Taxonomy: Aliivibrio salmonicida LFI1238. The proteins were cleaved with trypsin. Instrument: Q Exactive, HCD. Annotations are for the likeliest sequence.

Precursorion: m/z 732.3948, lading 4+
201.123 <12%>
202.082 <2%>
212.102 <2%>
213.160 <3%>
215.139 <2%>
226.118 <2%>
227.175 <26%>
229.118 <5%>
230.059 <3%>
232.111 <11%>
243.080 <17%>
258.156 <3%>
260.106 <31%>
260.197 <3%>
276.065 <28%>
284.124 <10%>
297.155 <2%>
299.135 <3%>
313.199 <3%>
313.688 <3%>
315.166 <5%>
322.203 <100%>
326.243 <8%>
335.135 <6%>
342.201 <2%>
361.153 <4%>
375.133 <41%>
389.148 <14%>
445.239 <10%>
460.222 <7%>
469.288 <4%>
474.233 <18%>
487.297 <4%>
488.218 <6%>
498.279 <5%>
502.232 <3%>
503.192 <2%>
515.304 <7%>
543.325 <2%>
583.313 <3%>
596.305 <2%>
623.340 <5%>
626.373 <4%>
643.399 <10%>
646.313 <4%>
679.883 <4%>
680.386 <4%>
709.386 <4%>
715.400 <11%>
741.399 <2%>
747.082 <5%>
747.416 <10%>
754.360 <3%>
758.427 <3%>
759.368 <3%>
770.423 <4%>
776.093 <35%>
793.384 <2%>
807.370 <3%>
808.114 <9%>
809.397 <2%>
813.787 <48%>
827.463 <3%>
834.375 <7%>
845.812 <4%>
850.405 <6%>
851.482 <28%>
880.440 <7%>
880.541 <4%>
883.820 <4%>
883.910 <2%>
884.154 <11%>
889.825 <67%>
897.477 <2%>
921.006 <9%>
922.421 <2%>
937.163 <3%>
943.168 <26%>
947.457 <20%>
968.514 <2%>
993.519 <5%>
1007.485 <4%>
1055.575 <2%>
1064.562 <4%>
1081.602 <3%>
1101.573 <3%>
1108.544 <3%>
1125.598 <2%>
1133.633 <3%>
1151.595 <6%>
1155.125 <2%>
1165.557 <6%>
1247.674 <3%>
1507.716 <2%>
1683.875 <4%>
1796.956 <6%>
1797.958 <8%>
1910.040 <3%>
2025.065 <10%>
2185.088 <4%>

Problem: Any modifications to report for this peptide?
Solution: Yes, it carries carbamidomethylation on C2 and carbamidomethylation on C16.

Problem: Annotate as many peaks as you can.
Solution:
515.304	y4
258.156	y4(2+)
643.399	y5
322.203	y5(2+)
215.139	y5(3+)
758.427	y6
543.325	y9(2+)
623.340	y10(2+)
679.883	y11(2+)
715.400	y12(2+)
921.006	y16(2+)
709.386	y18(3+)
747.082	y19(3+)
776.093	y20(3+)
813.787	y21(3+)
851.482	y22(3+)
889.825	y23(3+)
943.168	y24(3+)
260.106	b2
375.133	b3
488.218	b4
498.279	y4-17
626.373	y5-17
313.199	y5-18(2+)
313.688	y5-17(2+)
741.399	y6-17
1155.125	y20-17(2+)
232.111	a2
460.222	a4
201.123	internal LS
202.082	internal NS
212.102	internal PN
227.175	internal IL
229.118	internal DI
276.065	internal C(cam)D
297.155	internal NSI-18
299.135	internal PNS
315.166	internal NSI
342.201	internal DIL
389.148	internal C(cam)DI
469.288	internal KPSR
502.232	internal C(cam)DIL
680.386	y11(2+) 13C
747.416	y19(3+) 13C

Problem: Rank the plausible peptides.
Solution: VC(cam)DILSIREPNSIAIC(cam)TLLDKPSRR
Certainty: 99%
Further peaks fit a co-eluting peptide: NGYLQC(cam)GVSTGLPGFSNPNSK (3+, m/z 733.02): b3 335.135, y4 445.239, y6 646.313, y7 793.384, y8 850.405, y9 947.457